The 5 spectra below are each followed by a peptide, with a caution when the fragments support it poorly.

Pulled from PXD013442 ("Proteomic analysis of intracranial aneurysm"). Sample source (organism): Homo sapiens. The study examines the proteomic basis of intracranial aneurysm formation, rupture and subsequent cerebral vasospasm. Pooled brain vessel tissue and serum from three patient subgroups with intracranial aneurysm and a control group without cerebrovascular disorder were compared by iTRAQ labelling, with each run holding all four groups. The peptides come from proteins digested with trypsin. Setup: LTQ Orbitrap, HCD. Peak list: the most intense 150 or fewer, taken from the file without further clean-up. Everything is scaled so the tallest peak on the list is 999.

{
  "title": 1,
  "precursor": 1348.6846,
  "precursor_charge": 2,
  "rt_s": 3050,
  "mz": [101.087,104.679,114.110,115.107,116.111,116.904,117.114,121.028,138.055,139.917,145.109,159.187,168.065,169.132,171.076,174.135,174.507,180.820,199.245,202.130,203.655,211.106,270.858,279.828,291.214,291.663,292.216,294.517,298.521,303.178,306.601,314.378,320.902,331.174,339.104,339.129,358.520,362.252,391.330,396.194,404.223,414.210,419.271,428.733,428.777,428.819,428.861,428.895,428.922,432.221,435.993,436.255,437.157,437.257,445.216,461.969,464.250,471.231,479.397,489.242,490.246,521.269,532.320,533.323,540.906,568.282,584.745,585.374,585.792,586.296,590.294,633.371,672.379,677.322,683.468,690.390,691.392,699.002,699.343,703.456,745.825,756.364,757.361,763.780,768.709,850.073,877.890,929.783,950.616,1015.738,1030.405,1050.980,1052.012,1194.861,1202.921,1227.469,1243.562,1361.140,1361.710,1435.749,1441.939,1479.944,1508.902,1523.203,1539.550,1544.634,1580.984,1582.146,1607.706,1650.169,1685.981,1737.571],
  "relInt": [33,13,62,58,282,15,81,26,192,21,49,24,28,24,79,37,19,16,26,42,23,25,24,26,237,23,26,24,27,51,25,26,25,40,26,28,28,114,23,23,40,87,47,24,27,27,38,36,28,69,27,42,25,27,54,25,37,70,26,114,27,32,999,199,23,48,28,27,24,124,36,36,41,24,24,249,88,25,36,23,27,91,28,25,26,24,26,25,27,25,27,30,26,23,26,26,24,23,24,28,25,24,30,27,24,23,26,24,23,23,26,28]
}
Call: (+144.10)-GETGPP(+15.99)GPVGSP(+15.99)GLP(+15.99)GAIGTDGTP(+15.99)GAK(+144.10)
ID confidence: medium
Assignments: reporter = 114.110 | reporter = 115.107 | reporter = 116.111 | reporter = 117.114 | tag ion = 145.109 | internal P(+15.99)G = 171.076 | a1 = 174.135 | b1 = 202.130 | internal PP(+15.99) = 211.106 | y1 = 291.214 | y1 isotope = 292.216 | a2 = 303.178 | b2 = 331.174 | y2 = 362.252 | a3 = 404.223 | b3-H2O = 414.210 | y3 = 419.271 | b3 = 432.221 | internal PP(+15.99)GPV = 464.250 | b4-H2O = 471.231 | b4 = 489.242 | b4 isotope = 490.246 | internal PP(+15.99)GPVG = 521.269 | y4 = 532.320 | y4 isotope = 533.323 | b5-H2O = 568.282 | b5 = 586.296 | y5 = 633.371 | y6-H2O = 672.379 | y6 = 690.390 | y6 isotope = 691.392 | b6 = 699.343 | b7 = 756.364 | b7 isotope = 757.361

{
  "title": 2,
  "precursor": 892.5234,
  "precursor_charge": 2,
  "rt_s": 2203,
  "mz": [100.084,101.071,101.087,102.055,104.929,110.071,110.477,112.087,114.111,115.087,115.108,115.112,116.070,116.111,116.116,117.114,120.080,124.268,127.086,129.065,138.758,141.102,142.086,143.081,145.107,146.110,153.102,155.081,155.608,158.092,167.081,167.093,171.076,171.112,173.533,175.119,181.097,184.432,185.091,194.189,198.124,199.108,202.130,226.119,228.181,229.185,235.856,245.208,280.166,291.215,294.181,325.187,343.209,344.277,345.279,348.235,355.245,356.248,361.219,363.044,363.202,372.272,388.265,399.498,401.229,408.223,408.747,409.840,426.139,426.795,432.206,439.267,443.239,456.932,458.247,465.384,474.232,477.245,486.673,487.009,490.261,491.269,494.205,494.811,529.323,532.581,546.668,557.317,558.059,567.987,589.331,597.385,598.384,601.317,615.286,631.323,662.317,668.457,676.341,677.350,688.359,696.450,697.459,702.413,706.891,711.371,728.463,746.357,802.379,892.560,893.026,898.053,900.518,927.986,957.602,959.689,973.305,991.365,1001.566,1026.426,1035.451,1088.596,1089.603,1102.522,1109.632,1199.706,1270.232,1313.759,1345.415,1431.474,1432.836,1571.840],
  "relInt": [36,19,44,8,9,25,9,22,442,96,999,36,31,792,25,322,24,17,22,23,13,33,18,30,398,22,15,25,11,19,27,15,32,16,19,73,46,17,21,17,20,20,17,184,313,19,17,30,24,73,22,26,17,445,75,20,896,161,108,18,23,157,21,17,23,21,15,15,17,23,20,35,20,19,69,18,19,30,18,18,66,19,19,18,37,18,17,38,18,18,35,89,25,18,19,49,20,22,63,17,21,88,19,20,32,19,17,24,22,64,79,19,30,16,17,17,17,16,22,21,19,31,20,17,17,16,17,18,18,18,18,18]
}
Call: (+144.10)-KVPQVSTPTLVEVSR
ID confidence: low
Next best: K(+144.10)VPQVSTPTLVEVSR, very low
Same sequence; the site is what is uncertain.
Assignments (best match): immonium Q = 101.071 | immonium E = 102.055 | immonium R-NH3 = 112.087 | reporter = 114.111 | reporter = 115.108 | reporter = 115.112 | reporter = 116.111 | reporter = 116.116 | reporter = 117.114 | y1-NH3 = 158.092 | internal TP-CO = 171.112 | y1 = 175.119 | internal TP-H2O = 181.097 | internal PQ-CO = 198.124 | internal TP = 199.108 | internal PQ = 226.119 | a1 = 245.208 | internal VPQ = 325.187 | y3-H2O = 343.209 | a2 = 344.277 | a2 isotope = 345.279 | b2-NH3 = 355.245 | b2-NH3 isotope = 356.248 | y3 = 361.219 | b2 = 372.272 | y4 = 490.261 | y4 isotope = 491.269 | y5 = 589.331 | b4 = 597.385 | b4 isotope = 598.384 | a5 = 668.457 | b5 = 696.450 | b5 isotope = 697.459 | y6 = 702.413 | y13++ = 706.891 | y8 = 900.518 | y9 = 1001.566 | y10 = 1088.596 | y10 isotope = 1089.603

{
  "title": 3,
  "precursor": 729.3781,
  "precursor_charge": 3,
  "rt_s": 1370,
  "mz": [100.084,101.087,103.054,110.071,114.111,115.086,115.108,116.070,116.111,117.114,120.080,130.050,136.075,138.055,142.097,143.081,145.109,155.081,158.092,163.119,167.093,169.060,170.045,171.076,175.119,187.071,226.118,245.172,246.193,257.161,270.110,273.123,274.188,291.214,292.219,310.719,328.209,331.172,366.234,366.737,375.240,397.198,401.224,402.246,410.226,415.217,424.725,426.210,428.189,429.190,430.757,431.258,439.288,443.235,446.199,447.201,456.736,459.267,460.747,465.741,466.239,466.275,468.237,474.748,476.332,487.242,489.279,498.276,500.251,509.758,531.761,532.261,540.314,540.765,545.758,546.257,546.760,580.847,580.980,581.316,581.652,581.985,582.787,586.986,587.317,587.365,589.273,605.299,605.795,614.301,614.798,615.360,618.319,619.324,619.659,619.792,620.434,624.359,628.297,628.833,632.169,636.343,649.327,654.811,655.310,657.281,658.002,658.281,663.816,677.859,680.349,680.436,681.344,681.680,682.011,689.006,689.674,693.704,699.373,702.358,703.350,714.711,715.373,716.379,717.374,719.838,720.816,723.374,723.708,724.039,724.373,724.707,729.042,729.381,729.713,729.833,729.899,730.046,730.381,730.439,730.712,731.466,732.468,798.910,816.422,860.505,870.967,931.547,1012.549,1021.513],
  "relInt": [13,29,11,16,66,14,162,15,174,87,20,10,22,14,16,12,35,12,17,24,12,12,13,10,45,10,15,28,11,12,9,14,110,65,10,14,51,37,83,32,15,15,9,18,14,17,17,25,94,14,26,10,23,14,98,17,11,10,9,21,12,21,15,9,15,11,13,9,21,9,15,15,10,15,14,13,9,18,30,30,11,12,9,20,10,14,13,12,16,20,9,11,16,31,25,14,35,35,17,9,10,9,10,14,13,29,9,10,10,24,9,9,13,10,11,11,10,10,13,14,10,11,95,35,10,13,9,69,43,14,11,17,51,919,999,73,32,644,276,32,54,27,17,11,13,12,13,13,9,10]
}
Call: (+144.10)-ADDK(+144.10)ETC(+57.02)FAEE(-18.01)GK(+144.10)K(+144.10)
ID confidence: medium
Next best: (+144.10)-ADDK(+144.10)ETC(+57.02)FAE(-18.01)EGK(+144.10)K(+144.10), very low
Same sequence; the site is what is uncertain.
Assignments (best match): reporter = 114.111 | reporter = 115.108 | reporter = 116.111 | reporter = 117.114 | immonium F = 120.080 | tag ion = 145.109 | y1-NH3 = 274.188 | y1 = 291.214 | y1 isotope = 292.219 | y3++ = 310.719 | b2 = 331.172 | y4++ = 366.234 | y4++ isotope = 366.737 | b5-H2O++ = 415.217 | b3-H2O = 428.189 | b3-H2O isotope = 429.190 | y5++ = 430.757 | y5++ isotope = 431.258 | b3 = 446.199 | b3 isotope = 447.201 | b6-H2O++ = 465.741 | b6-H2O++ isotope = 466.239 | y6++ = 466.275 | b6++ = 474.748 | b7-H2O++ = 545.758 | b7-H2O++ isotope = 546.257 | b7-H2O++ 2nd isotope = 546.760 | y11+++ = 580.980 | y11+++ isotope = 581.316 | y11+++ 2nd isotope = 581.652 | y11+++ 3rd isotope = 581.985 | internal DK(+144.10)ET = 618.319 | y12+++ = 619.324 | y12+++ isotope = 619.659 | b8-NH3++ = 619.792 | y3 = 620.434 | b8++ = 628.297 | b9-H2O++ = 654.811 | b9-H2O++ isotope = 655.310 | b9++ = 663.816 | prec-H2O+++ = 723.374 | prec-H2O+++ isotope = 723.708 | prec-H2O+++ 2nd isotope = 724.039 | prec-H2O+++ 3rd isotope = 724.373 | prec+++ = 729.381 | prec+++ isotope = 729.713 | prec+++ 2nd isotope = 730.046 | prec+++ 3rd isotope = 730.381 | y4 = 731.466 | y4 isotope = 732.468 | y5 = 860.505 | y11++ = 870.967 | y6 = 931.547

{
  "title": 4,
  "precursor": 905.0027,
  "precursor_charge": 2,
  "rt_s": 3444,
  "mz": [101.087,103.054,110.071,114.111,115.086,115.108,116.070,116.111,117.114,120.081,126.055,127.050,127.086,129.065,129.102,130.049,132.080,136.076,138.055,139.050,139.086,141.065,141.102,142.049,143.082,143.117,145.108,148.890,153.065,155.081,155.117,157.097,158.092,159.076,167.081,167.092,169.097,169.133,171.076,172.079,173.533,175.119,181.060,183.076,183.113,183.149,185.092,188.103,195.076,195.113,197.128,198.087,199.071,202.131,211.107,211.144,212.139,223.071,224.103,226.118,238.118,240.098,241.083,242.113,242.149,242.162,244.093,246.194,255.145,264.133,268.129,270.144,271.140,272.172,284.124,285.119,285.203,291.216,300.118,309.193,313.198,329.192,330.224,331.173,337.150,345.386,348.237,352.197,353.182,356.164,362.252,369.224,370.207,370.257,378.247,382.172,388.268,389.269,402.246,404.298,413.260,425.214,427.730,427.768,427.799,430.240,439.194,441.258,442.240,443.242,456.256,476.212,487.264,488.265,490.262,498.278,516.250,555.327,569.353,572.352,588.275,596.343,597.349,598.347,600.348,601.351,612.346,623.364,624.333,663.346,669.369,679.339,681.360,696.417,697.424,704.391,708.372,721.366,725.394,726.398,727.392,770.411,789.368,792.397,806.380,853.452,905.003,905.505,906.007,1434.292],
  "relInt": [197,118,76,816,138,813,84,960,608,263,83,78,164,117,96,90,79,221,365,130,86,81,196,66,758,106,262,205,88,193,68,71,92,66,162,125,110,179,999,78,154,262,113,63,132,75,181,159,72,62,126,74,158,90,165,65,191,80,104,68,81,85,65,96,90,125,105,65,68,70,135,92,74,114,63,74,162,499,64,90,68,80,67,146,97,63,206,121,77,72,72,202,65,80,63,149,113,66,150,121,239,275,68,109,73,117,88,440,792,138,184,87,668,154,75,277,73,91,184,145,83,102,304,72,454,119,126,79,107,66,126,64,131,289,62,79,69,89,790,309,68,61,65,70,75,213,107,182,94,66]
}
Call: (+144.10)-PAQGVVTTLENVSPPR
ID confidence: high
Assignments: reporter = 114.111 | reporter = 115.108 | reporter = 116.111 | reporter = 117.114 | tag ion = 145.108 | y1-NH3 = 158.092 | y1 = 175.119 | b1 = 242.162 | y2-NH3 = 255.145 | y2 = 272.172 | a2 = 285.203 | b2 = 313.198 | y3-NH3 = 352.197 | y3 = 369.224 | a3 = 413.260 | b3 = 441.258 | y4 = 456.256 | b4 = 498.278 | y5 = 555.327 | a5 = 569.353 | b5 = 597.349 | b5 isotope = 598.347 | y6 = 669.369 | b6 = 696.417 | b6 isotope = 697.424 | prec++ = 905.003 | prec++ isotope = 905.505 | prec++ 2nd isotope = 906.007

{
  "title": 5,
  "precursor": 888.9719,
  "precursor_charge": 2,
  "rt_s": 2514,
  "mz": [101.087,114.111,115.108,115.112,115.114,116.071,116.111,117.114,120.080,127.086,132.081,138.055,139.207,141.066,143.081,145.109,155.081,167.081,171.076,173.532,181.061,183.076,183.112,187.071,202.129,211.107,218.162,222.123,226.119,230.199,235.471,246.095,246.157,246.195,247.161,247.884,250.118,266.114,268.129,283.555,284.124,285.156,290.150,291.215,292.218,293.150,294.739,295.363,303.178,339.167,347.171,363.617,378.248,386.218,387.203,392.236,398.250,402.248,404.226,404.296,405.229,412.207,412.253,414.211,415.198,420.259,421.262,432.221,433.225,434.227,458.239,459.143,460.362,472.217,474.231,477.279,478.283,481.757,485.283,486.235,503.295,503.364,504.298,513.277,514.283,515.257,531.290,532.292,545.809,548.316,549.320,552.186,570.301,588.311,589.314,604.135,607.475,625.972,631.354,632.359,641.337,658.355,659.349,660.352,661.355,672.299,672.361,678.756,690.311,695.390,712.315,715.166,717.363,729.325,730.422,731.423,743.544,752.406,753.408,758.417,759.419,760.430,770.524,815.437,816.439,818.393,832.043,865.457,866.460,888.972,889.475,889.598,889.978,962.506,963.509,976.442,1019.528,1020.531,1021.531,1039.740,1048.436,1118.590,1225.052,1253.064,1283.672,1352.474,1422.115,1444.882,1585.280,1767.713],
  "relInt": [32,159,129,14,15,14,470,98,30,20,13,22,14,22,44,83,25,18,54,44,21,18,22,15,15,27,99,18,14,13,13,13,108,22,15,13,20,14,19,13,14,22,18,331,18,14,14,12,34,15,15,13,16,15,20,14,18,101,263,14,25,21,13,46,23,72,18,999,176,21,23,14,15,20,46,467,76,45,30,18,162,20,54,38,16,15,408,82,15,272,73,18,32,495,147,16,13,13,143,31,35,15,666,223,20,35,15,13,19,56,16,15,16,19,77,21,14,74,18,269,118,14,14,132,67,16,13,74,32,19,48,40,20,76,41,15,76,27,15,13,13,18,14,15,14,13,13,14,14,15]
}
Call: (+144.10)-TGEVGAVGPP(+15.99)GFAGEK(+144.10)
ID confidence: medium
Assignments: reporter = 114.111 | reporter = 115.108 | reporter = 115.112 | reporter = 115.114 | reporter = 116.111 | reporter = 117.114 | immonium F = 120.080 | internal GP-CO = 127.086 | internal P(+15.99)G-CO = 143.081 | tag ion = 145.109 | internal GP = 155.081 | internal P(+15.99)G = 171.076 | internal PP(+15.99)-CO = 183.112 | internal GE = 187.071 | internal PP(+15.99) = 211.107 | a1 = 218.162 | b1 = 246.157 | b1 isotope = 247.161 | internal GPP(+15.99) = 268.129 | internal GAVG = 285.156 | y1 = 291.215 | y1 isotope = 292.218 | b2 = 303.178 | y2-H2O = 402.248 | a3 = 404.226 | a3 isotope = 405.229 | b3-H2O = 414.211 | internal PP(+15.99)GF = 415.198 | y2 = 420.259 | y2 isotope = 421.262 | b3 = 432.221 | b3 isotope = 433.225 | b3 2nd isotope = 434.227 | y3 = 477.279 | y3 isotope = 478.283 | y8++ = 481.757 | internal PP(+15.99)GFA = 486.235 | a4 = 503.295 | a4 isotope = 504.298 | b4-H2O = 513.277 | b4-H2O isotope = 514.283 | b4 = 531.290 | b4 isotope = 532.292 | y4 = 548.316 | y4 isotope = 549.320 | b5-H2O = 570.301 | b5 = 588.311 | b5 isotope = 589.314 | a6 = 631.354 | a6 isotope = 632.359 | b6-H2O = 641.337 | b6 = 659.349 | b6 isotope = 660.352 | b6 2nd isotope = 661.355 | y5 = 695.390 | a7 = 730.422 | a7 isotope = 731.423 | y6 = 752.406 | y6 isotope = 753.408 | b7 = 758.417 | b7 isotope = 759.419 | b8 = 815.437 | b8 isotope = 816.439 | y7 = 865.457 | y7 isotope = 866.460 | prec++ = 888.972 | y8 = 962.506 | y8 isotope = 963.509 | y9 = 1019.528 | y9 isotope = 1020.531 | y9 2nd isotope = 1021.531 | y10 = 1118.590